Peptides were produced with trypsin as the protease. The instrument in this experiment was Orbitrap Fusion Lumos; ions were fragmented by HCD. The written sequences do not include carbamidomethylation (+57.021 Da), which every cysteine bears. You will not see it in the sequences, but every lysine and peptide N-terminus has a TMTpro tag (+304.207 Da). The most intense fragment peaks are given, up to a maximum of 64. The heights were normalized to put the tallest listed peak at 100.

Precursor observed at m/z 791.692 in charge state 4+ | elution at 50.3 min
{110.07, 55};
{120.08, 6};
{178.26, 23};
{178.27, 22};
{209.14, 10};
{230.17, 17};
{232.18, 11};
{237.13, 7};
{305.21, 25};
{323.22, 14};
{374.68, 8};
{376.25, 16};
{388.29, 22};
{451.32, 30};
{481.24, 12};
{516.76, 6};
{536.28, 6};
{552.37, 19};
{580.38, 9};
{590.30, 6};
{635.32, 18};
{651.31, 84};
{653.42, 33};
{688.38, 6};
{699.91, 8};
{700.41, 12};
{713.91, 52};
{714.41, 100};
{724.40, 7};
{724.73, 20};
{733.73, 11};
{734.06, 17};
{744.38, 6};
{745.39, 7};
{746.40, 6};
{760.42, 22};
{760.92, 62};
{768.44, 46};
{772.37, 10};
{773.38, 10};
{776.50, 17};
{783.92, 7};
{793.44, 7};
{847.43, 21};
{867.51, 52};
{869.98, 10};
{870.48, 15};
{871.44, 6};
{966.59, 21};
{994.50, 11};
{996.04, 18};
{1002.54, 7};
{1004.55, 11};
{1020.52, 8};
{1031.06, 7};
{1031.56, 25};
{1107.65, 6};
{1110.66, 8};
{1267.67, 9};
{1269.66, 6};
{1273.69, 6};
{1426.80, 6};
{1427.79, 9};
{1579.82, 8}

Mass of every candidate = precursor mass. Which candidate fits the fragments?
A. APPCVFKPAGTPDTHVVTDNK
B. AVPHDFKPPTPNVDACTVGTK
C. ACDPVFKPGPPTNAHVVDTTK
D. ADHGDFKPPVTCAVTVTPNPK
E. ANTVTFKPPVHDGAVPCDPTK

Final answer: C, ACDPVFKPGPPTNAHVVDTTK.

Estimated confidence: 0.99
Fragment assignments: {"y1": 451.32, "y2": 552.37, "y3": 653.42, "y4": 768.44, "y5": 867.51, "y6": 966.59, "b1": 376.25, "b2": 536.28, "b3": 651.31, "b5": 847.43, "b6": 994.50, "b7": 1426.80, "b7²⁺": 713.91, "b14²⁺": 1031.06, "y12-NH3²⁺": 783.92, "HV-CO internal": 209.14, "HV internal": 237.13, "PPTNA internal": 481.24, "FK internal": 580.38, "PVFK internal": 776.50, "imm H": 110.07, "imm F": 120.08, "intact tag": 305.21}